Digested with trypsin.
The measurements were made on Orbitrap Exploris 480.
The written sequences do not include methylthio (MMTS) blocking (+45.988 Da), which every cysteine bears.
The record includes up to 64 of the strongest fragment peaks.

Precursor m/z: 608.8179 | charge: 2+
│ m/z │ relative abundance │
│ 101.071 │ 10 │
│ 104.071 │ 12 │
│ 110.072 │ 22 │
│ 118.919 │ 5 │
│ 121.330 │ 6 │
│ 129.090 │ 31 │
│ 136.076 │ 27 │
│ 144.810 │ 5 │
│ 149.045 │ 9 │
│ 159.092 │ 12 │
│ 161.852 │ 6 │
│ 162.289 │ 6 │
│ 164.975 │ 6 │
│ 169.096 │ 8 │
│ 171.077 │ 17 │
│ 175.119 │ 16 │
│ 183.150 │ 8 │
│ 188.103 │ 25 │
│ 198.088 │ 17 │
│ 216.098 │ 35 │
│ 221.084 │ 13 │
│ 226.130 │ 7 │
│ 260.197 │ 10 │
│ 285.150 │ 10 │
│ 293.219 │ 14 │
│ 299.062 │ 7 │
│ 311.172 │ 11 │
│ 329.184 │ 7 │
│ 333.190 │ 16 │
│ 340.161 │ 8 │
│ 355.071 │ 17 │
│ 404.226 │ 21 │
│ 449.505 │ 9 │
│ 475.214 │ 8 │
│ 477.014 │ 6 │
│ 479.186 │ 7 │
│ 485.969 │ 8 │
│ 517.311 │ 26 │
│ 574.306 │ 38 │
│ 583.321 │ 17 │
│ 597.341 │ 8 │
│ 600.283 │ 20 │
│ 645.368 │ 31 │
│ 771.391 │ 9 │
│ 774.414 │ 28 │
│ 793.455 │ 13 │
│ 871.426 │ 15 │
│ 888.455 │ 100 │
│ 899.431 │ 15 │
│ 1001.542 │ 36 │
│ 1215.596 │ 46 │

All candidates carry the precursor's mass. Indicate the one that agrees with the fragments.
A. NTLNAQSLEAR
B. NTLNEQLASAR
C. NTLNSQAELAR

Best fit: B
How many b and y ions does each candidate match? 6 for A, 10 for B and 6 for C.

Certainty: 0.99
Assignments: 101.071 -> imm. Q, 175.119 -> y1, 188.103 -> a2, 198.088 -> b2-18, 216.098 -> b2, 311.172 -> b3-18, 329.184 -> b3, 333.190 -> y3, 404.226 -> y4, 517.311 -> y5, 645.368 -> y6, 774.414 -> y7, 871.426 -> y8-17, 888.455 -> y8, 1001.542 -> y9